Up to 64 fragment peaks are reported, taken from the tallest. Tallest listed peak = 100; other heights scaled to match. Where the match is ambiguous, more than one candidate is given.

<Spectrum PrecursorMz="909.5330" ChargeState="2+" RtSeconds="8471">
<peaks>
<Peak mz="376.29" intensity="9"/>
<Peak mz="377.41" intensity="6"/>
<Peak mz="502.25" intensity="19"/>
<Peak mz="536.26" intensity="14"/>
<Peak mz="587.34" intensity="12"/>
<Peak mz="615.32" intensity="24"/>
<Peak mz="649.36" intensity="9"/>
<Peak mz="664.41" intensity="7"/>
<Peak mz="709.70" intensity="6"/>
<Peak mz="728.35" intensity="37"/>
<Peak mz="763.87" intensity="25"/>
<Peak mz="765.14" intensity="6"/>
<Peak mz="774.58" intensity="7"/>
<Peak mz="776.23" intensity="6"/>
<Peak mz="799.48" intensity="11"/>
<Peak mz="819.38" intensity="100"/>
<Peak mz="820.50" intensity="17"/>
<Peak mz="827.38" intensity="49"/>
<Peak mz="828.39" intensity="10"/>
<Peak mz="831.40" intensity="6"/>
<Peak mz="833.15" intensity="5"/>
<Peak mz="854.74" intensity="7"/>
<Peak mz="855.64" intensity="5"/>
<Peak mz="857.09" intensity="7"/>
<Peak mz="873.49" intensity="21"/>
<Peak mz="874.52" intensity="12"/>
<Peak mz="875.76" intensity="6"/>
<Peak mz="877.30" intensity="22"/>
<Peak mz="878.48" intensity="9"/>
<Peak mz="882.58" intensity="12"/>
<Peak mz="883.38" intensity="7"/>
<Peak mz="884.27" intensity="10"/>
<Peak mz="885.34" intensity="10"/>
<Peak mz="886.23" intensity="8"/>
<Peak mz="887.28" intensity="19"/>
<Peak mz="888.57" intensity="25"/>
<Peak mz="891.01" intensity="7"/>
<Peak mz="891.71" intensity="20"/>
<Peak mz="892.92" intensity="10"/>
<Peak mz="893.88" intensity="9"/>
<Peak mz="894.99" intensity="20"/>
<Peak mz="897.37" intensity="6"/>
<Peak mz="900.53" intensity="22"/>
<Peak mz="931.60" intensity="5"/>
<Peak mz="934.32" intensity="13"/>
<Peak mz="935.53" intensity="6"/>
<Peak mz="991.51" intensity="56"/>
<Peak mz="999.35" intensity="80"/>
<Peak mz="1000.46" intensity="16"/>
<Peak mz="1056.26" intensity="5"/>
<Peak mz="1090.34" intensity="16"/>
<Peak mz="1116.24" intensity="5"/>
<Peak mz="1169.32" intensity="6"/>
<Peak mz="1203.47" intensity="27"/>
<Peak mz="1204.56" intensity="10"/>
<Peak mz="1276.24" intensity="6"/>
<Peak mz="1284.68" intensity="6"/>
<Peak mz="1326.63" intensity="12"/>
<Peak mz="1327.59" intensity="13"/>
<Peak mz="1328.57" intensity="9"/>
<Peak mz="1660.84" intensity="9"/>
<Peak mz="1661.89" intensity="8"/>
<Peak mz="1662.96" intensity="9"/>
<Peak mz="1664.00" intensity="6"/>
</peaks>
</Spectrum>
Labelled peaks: 376.29 y1, 536.26 y2, 649.36 y3, 819.38 y5, 934.32 y6, 991.51 y7, 1090.34 y8, 1203.47 y9, 502.25 b3, 615.32 b4, 728.35 b5, 827.38 b6, 884.27 b7, 999.35 b8, 1056.26 b9, 587.34 a4, 799.48 a6, 900.53 p-H2O++, 820.50 y5 isotope, 828.39 b6 isotope, 1000.46 b8 isotope, 1204.56 y9 isotope
Call: (+229.16)-SANILVGN(+0.98)GLIC(+57.02)K(+229.16) (almost certain)
Matched intensity: 57%
Bonds covered: 10 of 12
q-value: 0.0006
Source protein: Tyrosine-protein kinase Fyn (FYN, P06241)
Protein positions: 393-405
Precursor neutral mass: 1817.051 Da
Residues whose order the peaks leave open: S1-N3

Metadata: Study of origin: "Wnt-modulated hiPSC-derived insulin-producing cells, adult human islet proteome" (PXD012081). The biological source of the sample is Homo sapiens. Experimental condition: run type: fraction series; material: hiPSC-derived pancreatic endocrine cells and adult pancreatic islets (mixed in TMT pool); extract: basic pH reversed-phase peptide fraction. The protease used was trypsin. Note that the data were acquired on Orbitrap Fusion with CID fragmentation. Fragment tolerance: 0.5 m/z.